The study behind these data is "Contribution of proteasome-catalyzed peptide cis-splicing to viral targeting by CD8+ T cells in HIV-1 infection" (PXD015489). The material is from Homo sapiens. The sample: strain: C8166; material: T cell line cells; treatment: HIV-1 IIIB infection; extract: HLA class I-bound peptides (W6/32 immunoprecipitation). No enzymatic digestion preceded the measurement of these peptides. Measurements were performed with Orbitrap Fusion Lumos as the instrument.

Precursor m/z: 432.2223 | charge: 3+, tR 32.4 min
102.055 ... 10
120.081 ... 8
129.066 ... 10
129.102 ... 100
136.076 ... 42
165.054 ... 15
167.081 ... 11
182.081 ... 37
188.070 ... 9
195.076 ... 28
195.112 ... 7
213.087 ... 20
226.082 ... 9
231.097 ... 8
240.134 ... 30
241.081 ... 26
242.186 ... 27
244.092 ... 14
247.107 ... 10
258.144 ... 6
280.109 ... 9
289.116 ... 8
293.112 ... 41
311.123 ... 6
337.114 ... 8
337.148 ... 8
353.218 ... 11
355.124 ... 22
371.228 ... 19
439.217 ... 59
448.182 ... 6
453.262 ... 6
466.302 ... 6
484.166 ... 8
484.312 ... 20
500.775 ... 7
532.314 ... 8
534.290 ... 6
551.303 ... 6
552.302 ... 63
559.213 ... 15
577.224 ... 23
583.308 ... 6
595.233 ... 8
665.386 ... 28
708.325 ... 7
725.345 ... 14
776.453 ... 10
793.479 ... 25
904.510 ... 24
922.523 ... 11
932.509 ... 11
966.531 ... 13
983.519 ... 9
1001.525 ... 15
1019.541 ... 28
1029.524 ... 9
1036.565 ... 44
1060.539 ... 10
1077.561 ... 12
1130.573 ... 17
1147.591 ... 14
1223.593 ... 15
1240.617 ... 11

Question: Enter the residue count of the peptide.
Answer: 10 residues.

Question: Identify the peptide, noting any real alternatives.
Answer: EENEKLLKEY (0.99)

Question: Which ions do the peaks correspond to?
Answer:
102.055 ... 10 [a1]
120.081 ... 8 [none]
129.066 ... 10 [none]
129.102 ... 100 [none]
136.076 ... 42 [imm(Y)]
165.054 ... 15 [none]
167.081 ... 11 [none]
182.081 ... 37 [y1]
188.070 ... 9 [none]
195.076 ... 28 [none]
195.112 ... 7 [none]
213.087 ... 20 [none]
226.082 ... 9 [int(EN-H2O)]
231.097 ... 8 [a2]
240.134 ... 30 [int(EK-H2O)]
241.081 ... 26 [b2-H2O]
242.186 ... 27 [int(KL)]
244.092 ... 14 [int(EN)]
247.107 ... 10 [none]
258.144 ... 6 [int(EK)]
280.109 ... 9 [none]
289.116 ... 8 [none]
293.112 ... 41 [y2-H2O]
311.123 ... 6 [y2]
337.114 ... 8 [none]
337.148 ... 8 [none]
353.218 ... 11 [int(EKL-H2O)]
355.124 ... 22 [b3-H2O]
371.228 ... 19 [int(EKL)]
439.217 ... 59 [y3]
448.182 ... 6 [none]
453.262 ... 6 [none]
466.302 ... 6 [none]
484.166 ... 8 [b4-H2O]
484.312 ... 20 [int(EKLL)]
500.775 ... 7 [none]
532.314 ... 8 [none]
534.290 ... 6 [y4-H2O]
551.303 ... 6 [none]
552.302 ... 63 [y4]
559.213 ... 15 [none]
577.224 ... 23 [none]
583.308 ... 6 [y9++]
595.233 ... 8 [none]
665.386 ... 28 [y5]
708.325 ... 7 [none]
725.345 ... 14 [b6-H2O]
776.453 ... 10 [y6-NH3]
793.479 ... 25 [y6]
904.510 ... 24 [y7-H2O]
922.523 ... 11 [y7]
932.509 ... 11 [none]
966.531 ... 13 [b8-H2O]
983.519 ... 9 [none]
1001.525 ... 15 [none]
1019.541 ... 28 [y8-NH3]
1029.524 ... 9 [none]
1036.565 ... 44 [y8]
1060.539 ... 10 [none]
1077.561 ... 12 [none]
1130.573 ... 17 [none]
1147.591 ... 14 [y9-H2O]
1223.593 ... 15 [none]
1240.617 ... 11 [none]

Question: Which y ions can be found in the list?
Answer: y1, y2, y3, y4, y5, y6, y7, y8 and y9.

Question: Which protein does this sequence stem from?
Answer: DNA topoisomerase 1 (TOP1, P11387), residues 329 to 338.